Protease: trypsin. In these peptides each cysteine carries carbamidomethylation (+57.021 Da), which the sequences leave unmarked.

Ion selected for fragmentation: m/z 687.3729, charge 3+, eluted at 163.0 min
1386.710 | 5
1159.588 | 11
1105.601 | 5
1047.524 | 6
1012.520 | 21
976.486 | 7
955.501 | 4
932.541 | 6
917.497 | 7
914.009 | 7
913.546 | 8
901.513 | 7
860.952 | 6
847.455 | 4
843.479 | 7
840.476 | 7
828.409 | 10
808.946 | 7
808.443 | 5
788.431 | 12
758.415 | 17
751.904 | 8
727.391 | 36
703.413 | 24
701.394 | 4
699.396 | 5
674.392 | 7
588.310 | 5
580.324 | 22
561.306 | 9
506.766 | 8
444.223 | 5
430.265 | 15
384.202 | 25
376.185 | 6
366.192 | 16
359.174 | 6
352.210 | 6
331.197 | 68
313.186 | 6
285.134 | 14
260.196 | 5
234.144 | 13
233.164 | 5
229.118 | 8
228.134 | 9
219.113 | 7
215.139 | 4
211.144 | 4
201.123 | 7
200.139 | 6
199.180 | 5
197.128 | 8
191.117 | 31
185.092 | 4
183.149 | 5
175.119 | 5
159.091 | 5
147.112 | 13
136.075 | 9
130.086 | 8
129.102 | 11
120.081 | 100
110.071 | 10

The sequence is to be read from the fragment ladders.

Precursor m/z = 687.3729, charge = 3+, neutral mass = 2059.097 Da.

From the C-terminus, the y series, with water plus one proton (19.018) as its origin:
y1 147.112: +128.094 = K
y2 234.144: +87.032 = S
y3 331.197: +97.053 = P
y4 430.265: +99.068 = V
y5 561.306: +131.041 = M
y6 674.392: +113.086 = L/I
y7 788.431: +114.039 = N
y8 901.513: +113.082 = L/I
y10 1105.601: +204.088 = tentatively F + G, order unknown
MH+ - last y ion: 954.50 = a gap, left open

The b-ion series, read from the N-terminus, with a start of 1.007 (one proton):
b2 285.134: +284.127 = tentatively F + H, order unknown
b3 384.202: +99.068 = V
b5 580.324: +196.122 = tentatively P + V, order unknown
b6 727.391: +147.067 = F
b7 840.476: +113.085 = L/I
b8 955.501: +115.025 = D
b9 1012.520: +57.019 = G
b10 1159.588: +147.068 = F
b12 1386.710: +227.122 = tentatively A + R, or L/I + N, or Q + V, order unknown

So far the sequence reads [284.127 Da]V[196.122 Da]FLDGFLNLMVPSK, with masses in place of the unread parts. Read L as L or I.

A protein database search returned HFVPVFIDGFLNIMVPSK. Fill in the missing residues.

284.127 = HF (calculated 284.127)
196.122 = PV (calculated 196.121)
Peptide mass: 2059.096 Da (calculated).

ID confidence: near certain, 99%
Matched peaks:
- 110.071: imm H
- 120.081: imm F
- 129.102: y1-H2O
- 130.086: y1-NH3
- 147.112: y1
- 185.092: internal PS
- 197.128: internal VP
- 200.139: internal LN-CO
- 201.123: internal ID-CO
- 228.134: internal LN
- 229.118: internal ID
- 234.144: y2
- 285.134: b2
- 313.186: y3-H2O
- 331.197: y3
- 359.174: internal NIM
- 366.192: b3-H2O
- 376.185: internal FID
- 384.202: b3
- 430.265: y4
- 506.766: b9²⁺
- 561.306: y5
- 580.324: b5
- 674.392: y6
- 699.396: a6
- 727.391: b6
- 788.431: y7
- 840.476: b7
- 901.513: y8
- 955.501: b8
- 1012.520: b9
- 1105.601: y10
- 1159.588: b10
- 1386.710: b12